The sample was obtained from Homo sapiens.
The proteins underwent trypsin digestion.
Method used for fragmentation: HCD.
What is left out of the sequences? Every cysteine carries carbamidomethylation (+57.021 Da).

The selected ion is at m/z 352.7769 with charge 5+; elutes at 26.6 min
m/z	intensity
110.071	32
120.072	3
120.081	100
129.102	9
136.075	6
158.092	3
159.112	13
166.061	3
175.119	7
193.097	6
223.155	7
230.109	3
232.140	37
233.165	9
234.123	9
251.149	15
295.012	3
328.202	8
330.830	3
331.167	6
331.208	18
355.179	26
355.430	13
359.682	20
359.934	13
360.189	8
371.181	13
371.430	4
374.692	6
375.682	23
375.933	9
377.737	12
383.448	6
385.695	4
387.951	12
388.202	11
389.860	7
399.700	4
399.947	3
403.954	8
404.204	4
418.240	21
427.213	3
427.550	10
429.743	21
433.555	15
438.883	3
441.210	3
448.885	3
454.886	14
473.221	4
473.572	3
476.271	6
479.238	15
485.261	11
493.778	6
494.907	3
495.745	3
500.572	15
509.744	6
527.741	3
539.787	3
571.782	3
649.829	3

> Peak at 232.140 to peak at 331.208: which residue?
Gap of 99.068 observed, consistent with residue mass 99.068 for valine (V).

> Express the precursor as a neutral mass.
Result 1758.848 Da; calc: (m/z − 1.00728) × 5.

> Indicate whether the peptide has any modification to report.
Yes, oxidation on M9.

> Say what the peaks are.
175.119 [y1 +R], 232.140 [y2 +G], 331.208 [y3 +V], 418.240 [y4 +S], 571.782 [y9(2+)], 454.886 [y11(3+) +GY], 500.572 [y12(3+) +H], 158.092 [y1-NH3], 539.787 [y9-CH4SO(2+)], 233.165 [a2], 110.071 [Imm-H], 120.081 [Imm-F], 136.075 [Imm-Y]

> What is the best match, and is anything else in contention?
FLHGYHRFM[Oxidation]HSVGR
Estimated probability: 0.99
Not ruled out: none

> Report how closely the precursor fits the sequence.
theoretical_mz=352.7778; error=-2.5 ppm.

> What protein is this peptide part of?
Oncostatin-M (OSM, P13725), residues 194 to 207.